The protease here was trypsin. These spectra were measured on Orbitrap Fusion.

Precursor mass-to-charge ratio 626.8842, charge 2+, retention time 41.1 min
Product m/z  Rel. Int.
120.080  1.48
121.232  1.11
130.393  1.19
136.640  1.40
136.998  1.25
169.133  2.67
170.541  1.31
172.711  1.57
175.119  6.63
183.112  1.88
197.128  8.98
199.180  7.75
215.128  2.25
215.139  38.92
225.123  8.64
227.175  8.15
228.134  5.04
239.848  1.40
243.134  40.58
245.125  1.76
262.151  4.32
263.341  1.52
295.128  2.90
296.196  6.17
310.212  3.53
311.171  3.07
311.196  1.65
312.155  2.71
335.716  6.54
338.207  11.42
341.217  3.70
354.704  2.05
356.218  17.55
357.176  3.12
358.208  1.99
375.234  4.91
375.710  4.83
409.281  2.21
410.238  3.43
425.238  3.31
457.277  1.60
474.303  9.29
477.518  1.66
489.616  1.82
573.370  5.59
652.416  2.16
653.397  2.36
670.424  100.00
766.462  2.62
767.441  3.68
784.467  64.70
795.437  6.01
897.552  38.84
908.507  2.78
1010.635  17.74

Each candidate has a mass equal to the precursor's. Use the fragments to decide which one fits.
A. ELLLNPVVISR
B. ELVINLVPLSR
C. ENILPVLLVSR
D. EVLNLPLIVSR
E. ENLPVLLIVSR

A
Matches among the b and y ions: 12 for A, 5 for B, 4 for C, 3 for D and 4 for E.

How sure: confident
Explained peaks:
- internal PV-CO, 169.133
- y1, 175.119
- internal PV, 197.128
- internal LL-CO, 199.180
- a2, 215.139
- b2-H2O, 225.123
- internal LL, 227.175
- internal LN, 228.134
- b2, 243.134
- y2-NH3, 245.125
- y2, 262.151
- internal PVV, 296.196
- internal NPV, 311.171
- y6 2+, 335.716
- b3-H2O, 338.207
- internal LLN, 341.217
- b3, 356.218
- y3-NH3, 358.208
- y3, 375.234
- internal PVVI, 409.281
- internal NPVV, 410.238
- y4-NH3, 457.277
- y4, 474.303
- y5, 573.370
- y6-H2O, 652.416
- y6-NH3, 653.397
- y6, 670.424
- y7-H2O, 766.462
- y7-NH3, 767.441
- y7, 784.467
- y8, 897.552
- y9, 1010.635